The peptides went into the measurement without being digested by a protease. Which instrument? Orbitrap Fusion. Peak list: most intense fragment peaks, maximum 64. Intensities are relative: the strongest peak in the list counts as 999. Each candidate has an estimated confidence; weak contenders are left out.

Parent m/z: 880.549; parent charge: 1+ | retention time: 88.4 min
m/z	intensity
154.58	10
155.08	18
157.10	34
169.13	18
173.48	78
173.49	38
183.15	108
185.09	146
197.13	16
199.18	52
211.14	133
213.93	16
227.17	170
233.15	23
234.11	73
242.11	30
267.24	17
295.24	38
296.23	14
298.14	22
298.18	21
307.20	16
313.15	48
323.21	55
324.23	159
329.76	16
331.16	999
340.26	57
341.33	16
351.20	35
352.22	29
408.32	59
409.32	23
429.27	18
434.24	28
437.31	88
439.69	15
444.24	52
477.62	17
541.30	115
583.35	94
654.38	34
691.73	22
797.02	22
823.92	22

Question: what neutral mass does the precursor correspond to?
Mass (neutral) 879.542 Da, computed as (m/z − 1.00728) × 1.

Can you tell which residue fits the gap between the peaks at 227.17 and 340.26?
Observed difference: 113.09. Matching residue: leucine or isoleucine (L/I). Residue mass: 113.08.

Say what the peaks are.
y3 = 234.11, y4 = 331.16, y5 = 444.24, y6 = 541.30, y7 = 654.38, b2 = 227.17, b3 = 340.26, b4 = 437.31, y4-H2O = 313.15, a2 = 199.18, a4 = 409.32, internal-PS-CO = 157.10, internal-LP-CO = 183.15, internal-PS = 185.09, internal-LP = 211.14, internal-PSG = 242.11, internal-LPS = 298.18, internal-LLP = 324.23

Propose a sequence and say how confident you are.
LLLPLPSGA
Probability correct: 98%

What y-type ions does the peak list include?
y3, y4, y5, y6 and y7.

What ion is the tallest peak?
That peak, m/z 331.16, is y4: the last 4 residues (PSGA), charge 1+.

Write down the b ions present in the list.
b2, b3 and b4.

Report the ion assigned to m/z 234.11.
m/z 234.11 represents y3, namely the last 3 residues (SGA), charge 1+.